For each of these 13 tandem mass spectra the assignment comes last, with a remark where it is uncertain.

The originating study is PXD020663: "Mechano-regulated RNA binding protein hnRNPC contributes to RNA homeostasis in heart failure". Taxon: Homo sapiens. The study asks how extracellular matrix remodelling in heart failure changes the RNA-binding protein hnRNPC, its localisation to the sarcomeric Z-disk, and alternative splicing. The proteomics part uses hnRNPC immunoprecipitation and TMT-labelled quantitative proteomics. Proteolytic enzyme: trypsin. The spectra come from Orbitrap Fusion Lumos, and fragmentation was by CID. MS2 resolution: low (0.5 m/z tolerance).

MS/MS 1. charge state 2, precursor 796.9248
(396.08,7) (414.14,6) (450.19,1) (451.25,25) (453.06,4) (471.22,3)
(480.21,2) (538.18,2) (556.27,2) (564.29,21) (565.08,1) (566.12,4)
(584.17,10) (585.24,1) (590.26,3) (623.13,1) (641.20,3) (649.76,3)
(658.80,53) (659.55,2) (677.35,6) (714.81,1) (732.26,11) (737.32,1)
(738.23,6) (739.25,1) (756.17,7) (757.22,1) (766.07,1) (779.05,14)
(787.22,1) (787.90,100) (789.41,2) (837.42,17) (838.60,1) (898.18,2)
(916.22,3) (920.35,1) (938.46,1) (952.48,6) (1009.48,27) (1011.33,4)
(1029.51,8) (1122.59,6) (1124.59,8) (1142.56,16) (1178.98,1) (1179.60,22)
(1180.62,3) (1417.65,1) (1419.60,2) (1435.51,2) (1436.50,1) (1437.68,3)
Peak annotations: 451.25 [y1] | 564.29 [y2] | 677.35 [y3] | 837.42 [y4] | 952.48 [y5] | 1009.48 [y6] | 1122.59 [y7] | 1179.60 [y8] | 590.26 [y8(2+)] | 658.80 [y9(2+)] | 732.26 [y10(2+)] | 414.14 [b3] | 471.22 [b4] | 584.17 [b5] | 641.20 [b6] | 756.17 [b7] | 916.22 [b8] | 1029.51 [b9] | 1142.56 [b10] | 649.76 [y9-18(2+)] | 396.08 [b3-18] | 453.06 [b4-18] | 566.12 [b5-18] | 738.23 [b7-18] | 898.18 [b8-18] | 1011.33 [b9-18] | 1124.59 [b10-18] | 556.27 [a5] | 787.90 [precursor-18(2+)] | 585.24 [b5+i] | 757.22 [b7+i] | 838.60 [y4+i] | 1180.62 [y8+i]
Top candidate: EFHGLGDC(cam)IIK(tmtpro) (very high)
Taxon: Homo sapiens; Residues the ladder does not order: none

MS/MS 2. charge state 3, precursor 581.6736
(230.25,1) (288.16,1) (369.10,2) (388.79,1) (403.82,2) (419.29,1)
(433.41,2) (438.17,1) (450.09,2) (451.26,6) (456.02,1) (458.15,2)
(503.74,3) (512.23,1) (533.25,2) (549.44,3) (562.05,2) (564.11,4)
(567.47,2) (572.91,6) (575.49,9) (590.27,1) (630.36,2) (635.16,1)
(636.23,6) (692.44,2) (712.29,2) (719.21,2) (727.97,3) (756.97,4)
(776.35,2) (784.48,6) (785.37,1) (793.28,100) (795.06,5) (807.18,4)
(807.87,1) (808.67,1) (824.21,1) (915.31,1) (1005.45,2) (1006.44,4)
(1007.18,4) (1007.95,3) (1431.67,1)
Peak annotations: 1005.45 [y11] | 433.41 [b3(2+)] | 727.97 [b10(2+)] | 784.48 [b11(2+)] | 575.49 [precursor-18(3+)]
Top candidate: (tmtpro)-K(tmtpro)GAGTEGSSALR picked at isotope +1 (very high)
Taxon: Homo sapiens; Residues the ladder does not order: G2-A3, G4-A10

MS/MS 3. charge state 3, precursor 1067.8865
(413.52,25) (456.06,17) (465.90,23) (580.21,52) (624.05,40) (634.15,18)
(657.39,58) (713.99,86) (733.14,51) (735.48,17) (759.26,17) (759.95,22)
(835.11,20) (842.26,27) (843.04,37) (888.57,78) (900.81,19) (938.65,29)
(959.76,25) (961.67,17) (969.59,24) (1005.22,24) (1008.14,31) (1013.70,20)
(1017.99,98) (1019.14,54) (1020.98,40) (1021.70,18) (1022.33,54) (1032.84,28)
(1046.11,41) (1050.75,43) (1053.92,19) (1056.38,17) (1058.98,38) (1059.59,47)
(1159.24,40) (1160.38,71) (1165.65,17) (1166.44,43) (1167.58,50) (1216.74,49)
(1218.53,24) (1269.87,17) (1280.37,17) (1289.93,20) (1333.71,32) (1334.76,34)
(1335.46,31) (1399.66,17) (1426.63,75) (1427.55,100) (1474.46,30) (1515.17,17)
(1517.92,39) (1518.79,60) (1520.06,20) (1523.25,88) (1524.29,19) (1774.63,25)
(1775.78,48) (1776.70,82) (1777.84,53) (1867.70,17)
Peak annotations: 456.06 [y4] | 624.05 [y6] | 1333.71 [y13] | 759.26 [y15(2+)] | 1774.63 [y17] | 1021.70 [y20(2+)] | 1269.87 [y25(2+)] | 733.14 [b5] | 1159.24 [b9] | 580.21 [b9(2+)] | 657.39 [b11(2+)] | 1426.63 [b12] | 713.99 [b12(2+)] | 842.26 [b14(2+)] | 1867.70 [b16] | 1218.53 [y12-18] | 634.15 [a4] | 1280.37 [b23-17(2+) or b23-18(2+)] | 1289.93 [y26-17(2+) or y26-18(2+)]
Top candidate: (tmtpro)-RGSGAPEAEGPLPC(cam)PSPAPFSPLPAPSPR picked at isotope +1 (very low)

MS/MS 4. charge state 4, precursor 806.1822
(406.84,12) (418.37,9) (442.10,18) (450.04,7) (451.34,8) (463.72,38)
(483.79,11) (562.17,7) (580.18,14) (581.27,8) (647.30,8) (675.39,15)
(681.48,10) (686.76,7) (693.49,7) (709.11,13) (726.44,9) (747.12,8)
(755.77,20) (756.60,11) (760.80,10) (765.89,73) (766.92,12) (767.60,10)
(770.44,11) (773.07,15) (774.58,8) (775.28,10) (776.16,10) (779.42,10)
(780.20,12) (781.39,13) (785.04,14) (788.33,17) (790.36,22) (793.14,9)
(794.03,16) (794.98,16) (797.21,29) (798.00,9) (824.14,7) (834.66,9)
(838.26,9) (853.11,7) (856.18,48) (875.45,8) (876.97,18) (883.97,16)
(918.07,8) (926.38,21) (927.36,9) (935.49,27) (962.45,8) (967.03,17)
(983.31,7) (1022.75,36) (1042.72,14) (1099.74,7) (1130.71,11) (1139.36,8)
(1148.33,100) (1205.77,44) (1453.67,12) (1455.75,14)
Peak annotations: 709.11 [y6] | 824.14 [y7] | 856.18 [y12(2+)] | 962.45 [y14(2+)] | 1042.72 [y15(2+)] | 1099.74 [y16(2+)] | 1148.33 [y17(2+)] | 765.89 [y17(3+)] | 442.10 [b1] | 406.84 [b5(2+)] | 463.72 [b6(2+)] | 755.77 [b11(2+)] | 876.97 [b13(2+)] | 983.31 [b15(2+)] | 838.26 [b17(3+)] | 926.38 [b6 or b14(2+)]
Top candidate: (tmtpro)-HIGSINPNC(cam)NVLEVIK(tmtpro)DGYENAR picked at isotope +1 (very high)
Taxon: Homo sapiens; Residues the ladder does not order: I2-I5, N10-V11, L12-E13, V14-I15, G18-R23

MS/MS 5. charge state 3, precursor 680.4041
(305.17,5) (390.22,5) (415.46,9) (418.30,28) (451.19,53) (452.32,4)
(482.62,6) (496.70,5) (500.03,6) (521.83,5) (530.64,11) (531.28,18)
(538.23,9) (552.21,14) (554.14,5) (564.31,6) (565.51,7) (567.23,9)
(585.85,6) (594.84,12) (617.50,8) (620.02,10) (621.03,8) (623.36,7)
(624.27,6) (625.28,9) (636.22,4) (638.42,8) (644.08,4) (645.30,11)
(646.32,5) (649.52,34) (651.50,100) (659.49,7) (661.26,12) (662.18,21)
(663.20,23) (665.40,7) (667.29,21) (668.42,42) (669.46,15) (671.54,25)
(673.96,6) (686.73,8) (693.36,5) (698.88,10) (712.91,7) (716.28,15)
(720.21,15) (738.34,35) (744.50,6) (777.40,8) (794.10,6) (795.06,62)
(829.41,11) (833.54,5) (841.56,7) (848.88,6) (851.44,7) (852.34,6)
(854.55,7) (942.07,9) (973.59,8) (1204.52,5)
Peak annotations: 649.52 [y7] | 720.21 [y8] | 564.31 [b3] | 663.20 [b4] | 552.21 [b9(2+)] | 645.30 [b4-18] | 646.32 [b4-18+i]
Top candidate: (tmtpro)-ASTVVAVGLTIAAAGFAGR picked at isotope +3 (low) or (tmtpro)-LAQM(ox)AILLAEVDK(tmtpro) (very low)
More than one peptide fits the precursor and some of the fragments.

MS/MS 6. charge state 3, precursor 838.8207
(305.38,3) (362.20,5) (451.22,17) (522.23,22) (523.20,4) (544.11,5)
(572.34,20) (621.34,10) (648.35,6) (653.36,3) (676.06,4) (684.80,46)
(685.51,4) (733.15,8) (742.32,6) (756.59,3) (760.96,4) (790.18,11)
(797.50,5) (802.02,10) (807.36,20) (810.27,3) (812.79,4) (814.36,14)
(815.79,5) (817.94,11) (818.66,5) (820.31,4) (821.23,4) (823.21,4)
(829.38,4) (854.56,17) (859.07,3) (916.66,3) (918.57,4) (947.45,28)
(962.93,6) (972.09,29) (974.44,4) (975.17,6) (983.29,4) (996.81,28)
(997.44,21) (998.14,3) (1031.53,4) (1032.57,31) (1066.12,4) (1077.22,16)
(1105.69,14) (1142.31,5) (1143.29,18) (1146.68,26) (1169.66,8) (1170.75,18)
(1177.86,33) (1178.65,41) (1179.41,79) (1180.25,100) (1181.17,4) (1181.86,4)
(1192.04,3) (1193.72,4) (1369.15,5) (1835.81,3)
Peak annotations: 451.22 [y1] | 522.23 [y2] | 621.34 [y3] | 807.36 [y4] | 684.80 [y6(2+)] | 742.32 [y7(2+)] | 815.79 [y8(2+)] | 972.09 [y11(2+)] | 1077.22 [y13(2+)] | 362.20 [b1] | 572.34 [b3] | 797.50 [b5] | 1031.53 [b7] | 1146.68 [b8] | 790.18 [b9(2+)] | 854.56 [b10(2+)] | 947.45 [b11(2+)] | 996.81 [b12(2+)] | 1032.57 [b13(2+)] | 962.93 [y11-18(2+)] | 523.20 [y2+i]
Top candidate: (tmtpro)-GPLPQSFDK(tmtpro)EWVAK(tmtpro) (very high)
Taxon: Homo sapiens; Residues the ladder does not order: P2-L3, P4-Q5

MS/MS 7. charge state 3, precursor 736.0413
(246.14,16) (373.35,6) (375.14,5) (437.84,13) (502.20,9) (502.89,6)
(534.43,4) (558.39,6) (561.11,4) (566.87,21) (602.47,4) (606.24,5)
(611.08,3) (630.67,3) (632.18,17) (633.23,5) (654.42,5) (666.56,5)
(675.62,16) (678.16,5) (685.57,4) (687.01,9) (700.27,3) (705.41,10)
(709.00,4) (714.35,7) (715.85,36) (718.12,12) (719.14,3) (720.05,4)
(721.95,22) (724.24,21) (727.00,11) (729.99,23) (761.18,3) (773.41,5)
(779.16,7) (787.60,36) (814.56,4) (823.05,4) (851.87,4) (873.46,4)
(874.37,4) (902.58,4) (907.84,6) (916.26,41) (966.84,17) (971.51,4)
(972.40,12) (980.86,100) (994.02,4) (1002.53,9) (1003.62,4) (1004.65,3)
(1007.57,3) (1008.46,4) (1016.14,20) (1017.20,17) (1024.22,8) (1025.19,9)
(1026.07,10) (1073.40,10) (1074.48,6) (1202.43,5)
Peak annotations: 246.14 [y2] | 375.14 [y3] | 561.11 [y5] | 632.18 [y6] | 761.18 [y7] | 1002.53 [y10] | 1073.40 [y11] | 1202.43 [y12] | 373.35 [b3(2+)] | 566.87 [b6(2+)] | 787.60 [b11(2+)] | 823.05 [b12(2+)] | 916.26 [b14(2+)] | 980.86 [b15(2+)] | 1016.14 [b16(2+)] | 721.95 [y14-18(2+)] | 437.84 [y8(2+) or b4(2+)] | 502.20 [b5(2+) or y10(2+)] | 729.99 [precursor-18(3+)] | 633.23 [y6+i] | 1074.48 [y11+i]
Top candidate: (tmtpro)-RRQEEEAGALEAGEEAR picked at isotope +1 (moderate) or (tmtpro)-RRQ(deam)EEEAGALEAGEEAR (very low)
Taxon: Homo sapiens

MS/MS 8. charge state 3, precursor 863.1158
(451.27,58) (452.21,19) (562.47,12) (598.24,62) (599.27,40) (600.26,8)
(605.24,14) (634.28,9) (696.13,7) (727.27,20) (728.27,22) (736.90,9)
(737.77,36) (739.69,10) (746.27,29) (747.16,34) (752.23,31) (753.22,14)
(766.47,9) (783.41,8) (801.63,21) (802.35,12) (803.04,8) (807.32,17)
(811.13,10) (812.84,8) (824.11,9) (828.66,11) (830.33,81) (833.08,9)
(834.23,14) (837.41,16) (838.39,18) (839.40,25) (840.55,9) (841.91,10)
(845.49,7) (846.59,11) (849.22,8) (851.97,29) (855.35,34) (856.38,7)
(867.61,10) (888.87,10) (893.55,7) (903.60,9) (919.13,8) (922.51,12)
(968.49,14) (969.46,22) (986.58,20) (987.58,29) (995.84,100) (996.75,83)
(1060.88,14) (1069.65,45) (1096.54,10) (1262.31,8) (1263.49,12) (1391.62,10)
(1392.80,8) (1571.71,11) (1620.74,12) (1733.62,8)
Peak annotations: 451.27 [y1] | 598.24 [y2] | 727.27 [y3] | 855.35 [y4] | 968.49 [y5] | 1096.54 [y6] | 728.27 [y9(2+)] | 605.24 [b3] | 752.23 [b4] | 839.40 [b5] | 1262.31 [b8] | 696.13 [b9(2+)] | 746.27 [b10(2+)] | 995.84 [b14(2+)] | 837.41 [y4-18] | 838.39 [y4-17] | 969.46 [b6-17] | 801.63 [y10(2+) or b11-18(2+)] | 986.58 [b6 or b14-18(2+)] | 452.21 [y1+i] | 753.22 [b4+i] | 840.55 [b5+i] | 856.38 [y4+i]
Top candidate: (tmtpro)-SNVFSM(ox)FEQTQIQEFK(tmtpro) (very high)
Taxon: Homo sapiens; Residues the ladder does not order: S1-V3, M6-F7

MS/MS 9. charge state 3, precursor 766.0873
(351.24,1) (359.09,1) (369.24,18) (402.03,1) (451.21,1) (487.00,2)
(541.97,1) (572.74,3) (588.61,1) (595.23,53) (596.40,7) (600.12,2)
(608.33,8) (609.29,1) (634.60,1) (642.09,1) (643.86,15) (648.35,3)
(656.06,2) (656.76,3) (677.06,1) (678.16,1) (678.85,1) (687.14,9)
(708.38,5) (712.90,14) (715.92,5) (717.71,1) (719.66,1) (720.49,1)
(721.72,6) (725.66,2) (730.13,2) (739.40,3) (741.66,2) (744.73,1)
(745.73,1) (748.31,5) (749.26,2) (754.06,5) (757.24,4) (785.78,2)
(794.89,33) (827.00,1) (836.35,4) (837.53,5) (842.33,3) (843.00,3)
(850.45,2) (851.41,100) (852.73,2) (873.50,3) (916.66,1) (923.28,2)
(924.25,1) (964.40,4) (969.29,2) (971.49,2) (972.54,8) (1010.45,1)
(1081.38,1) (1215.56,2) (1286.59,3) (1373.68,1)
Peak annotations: 369.24 [y3] | 595.23 [y5] | 708.38 [y6] | 836.35 [y8] | 1010.45 [y10] | 873.50 [b6] | 972.54 [b7] | 572.74 [b9(2+)] | 608.33 [b10(2+)] | 1286.59 [b11] | 643.86 [b11(2+)] | 1373.68 [b12] | 687.14 [b12(2+)] | 794.89 [b15(2+)] | 851.41 [b16(2+)] | 964.40 [b18(2+)] | 748.31 [y7-17] | 842.33 [b16-18(2+)] | 749.26 [y7-17+i]
Top candidate: (tmtpro)-GLLDGLVN(deam)GAASSAGIPEPPR (high)
Taxon: Homo sapiens; Residues the ladder does not order: G1-L6, N8-G9, A14-G15, P17-E18, P19-R21

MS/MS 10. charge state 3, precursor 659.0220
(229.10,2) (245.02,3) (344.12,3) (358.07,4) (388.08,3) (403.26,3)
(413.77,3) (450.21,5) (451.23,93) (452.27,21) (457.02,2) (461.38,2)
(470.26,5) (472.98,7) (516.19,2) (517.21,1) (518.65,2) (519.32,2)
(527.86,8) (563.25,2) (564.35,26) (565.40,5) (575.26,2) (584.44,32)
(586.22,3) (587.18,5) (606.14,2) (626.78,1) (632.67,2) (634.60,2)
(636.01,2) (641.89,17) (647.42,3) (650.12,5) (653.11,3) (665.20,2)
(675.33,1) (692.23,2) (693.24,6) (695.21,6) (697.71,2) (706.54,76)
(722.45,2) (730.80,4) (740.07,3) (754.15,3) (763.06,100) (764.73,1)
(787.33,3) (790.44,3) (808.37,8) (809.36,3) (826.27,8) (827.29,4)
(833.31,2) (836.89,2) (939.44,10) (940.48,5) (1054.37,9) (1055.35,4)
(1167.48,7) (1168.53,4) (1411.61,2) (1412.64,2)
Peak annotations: 451.23 [y1] | 564.35 [y2] | 693.24 [y3] | 808.37 [y4] | 826.27 [b5] | 939.44 [b6] | 470.26 [b6(2+)] | 1054.37 [b7] | 527.86 [b7(2+)] | 1167.48 [b8] | 584.44 [b8(2+)] | 641.89 [b9(2+)] | 1411.61 [b10] | 706.54 [b10(2+)] | 763.06 [b11(2+)] | 790.44 [y4-18] | 452.27 [y1+i] | 565.40 [y2+i] | 827.29 [b5+i] | 940.48 [b6+i] | 1055.35 [b7+i] | 1168.53 [b8+i] | 1412.64 [b10+i]
Top candidate: (tmtpro)-N(deam)ADGYIDLDELK(tmtpro) (high)
Taxon: Homo sapiens; Residues the ladder does not order: N1-Y5

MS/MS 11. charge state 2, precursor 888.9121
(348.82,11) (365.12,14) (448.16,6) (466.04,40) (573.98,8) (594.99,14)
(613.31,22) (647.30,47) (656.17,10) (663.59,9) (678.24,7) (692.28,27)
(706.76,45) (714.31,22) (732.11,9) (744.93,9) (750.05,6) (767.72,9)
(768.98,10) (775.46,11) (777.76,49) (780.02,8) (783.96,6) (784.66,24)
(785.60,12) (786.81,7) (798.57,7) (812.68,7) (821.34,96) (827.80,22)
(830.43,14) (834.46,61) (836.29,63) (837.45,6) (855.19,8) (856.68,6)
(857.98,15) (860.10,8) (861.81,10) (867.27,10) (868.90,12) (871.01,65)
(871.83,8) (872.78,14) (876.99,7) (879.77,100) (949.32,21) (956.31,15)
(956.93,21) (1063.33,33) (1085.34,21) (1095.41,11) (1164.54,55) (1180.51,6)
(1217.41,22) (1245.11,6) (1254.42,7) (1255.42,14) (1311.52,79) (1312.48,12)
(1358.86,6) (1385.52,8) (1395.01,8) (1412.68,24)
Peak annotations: 365.12 [y3] | 466.04 [y4] | 613.31 [y5] | 714.31 [y6] | 956.31 [y9] | 1085.34 [y10] | 1385.52 [y12] | 692.28 [b3] | 821.34 [b4] | 949.32 [b6] | 1063.33 [b7] | 1164.54 [b8] | 1311.52 [b9] | 1412.68 [b10] | 448.16 [y4-18] | 867.27 [y8-18] | 1254.42 [y11-17] | 879.77 [precursor-18(2+)] | 1312.48 [b9+i]
Top candidate: (tmtpro)-SNWEAGNTFTC(cam)SV (very high)
Residues the ladder does not order: N2-W3, A5-G6, C11-V13

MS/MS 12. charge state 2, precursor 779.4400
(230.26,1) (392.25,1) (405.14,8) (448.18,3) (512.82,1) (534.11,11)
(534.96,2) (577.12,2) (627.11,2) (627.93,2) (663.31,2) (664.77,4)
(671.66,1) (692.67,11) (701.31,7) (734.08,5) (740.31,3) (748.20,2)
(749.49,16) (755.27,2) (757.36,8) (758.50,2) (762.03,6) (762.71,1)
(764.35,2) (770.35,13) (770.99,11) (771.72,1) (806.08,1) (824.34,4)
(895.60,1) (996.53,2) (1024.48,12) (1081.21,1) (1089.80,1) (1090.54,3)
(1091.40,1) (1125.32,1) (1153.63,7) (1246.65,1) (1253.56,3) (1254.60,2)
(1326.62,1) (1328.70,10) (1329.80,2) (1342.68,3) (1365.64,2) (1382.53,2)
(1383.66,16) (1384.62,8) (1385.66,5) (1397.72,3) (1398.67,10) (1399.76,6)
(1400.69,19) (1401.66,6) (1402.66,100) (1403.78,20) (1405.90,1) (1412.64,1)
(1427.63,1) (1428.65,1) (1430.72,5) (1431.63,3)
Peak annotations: 405.14 [y3] | 534.11 [y4] | 734.08 [y6] | 824.34 [b2] | 1024.48 [b4] | 1153.63 [b5] | 1383.66 [b7] | 692.67 [b7(2+)] | 770.35 [precursor-18(2+)] | 534.96 [y4+i] | 1384.62 [b7+i]
Top candidate: (tmtpro)-SK(tmtpro)AEETQ(deam)R (very high)
Taxon: Homo sapiens; Residues the ladder does not order: S1-K2, A3-E4, T6-Q7

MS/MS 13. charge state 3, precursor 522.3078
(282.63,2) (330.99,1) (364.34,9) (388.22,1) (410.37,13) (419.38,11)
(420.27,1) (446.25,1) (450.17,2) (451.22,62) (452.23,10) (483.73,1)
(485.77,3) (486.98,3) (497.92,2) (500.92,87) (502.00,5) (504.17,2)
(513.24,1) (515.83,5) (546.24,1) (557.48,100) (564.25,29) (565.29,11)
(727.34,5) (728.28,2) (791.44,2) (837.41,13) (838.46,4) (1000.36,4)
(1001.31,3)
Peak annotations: 451.22 [y1] | 564.25 [y2] | 282.63 [y2(2+)] | 727.34 [y3] | 364.34 [y3(2+)] | 837.41 [b5] | 419.38 [b5(2+)] | 1000.36 [b6] | 500.92 [b6(2+)] | 557.48 [b7(2+)] | 410.37 [b5-18(2+)] | 515.83 [precursor-18(3+)] | 452.23 [y1+i] | 565.29 [y2+i] | 728.28 [y3+i] | 838.46 [b5+i]
Top candidate: (tmtpro)-TIC(cam)SAYLK(tmtpro) picked at isotope +1 (moderate)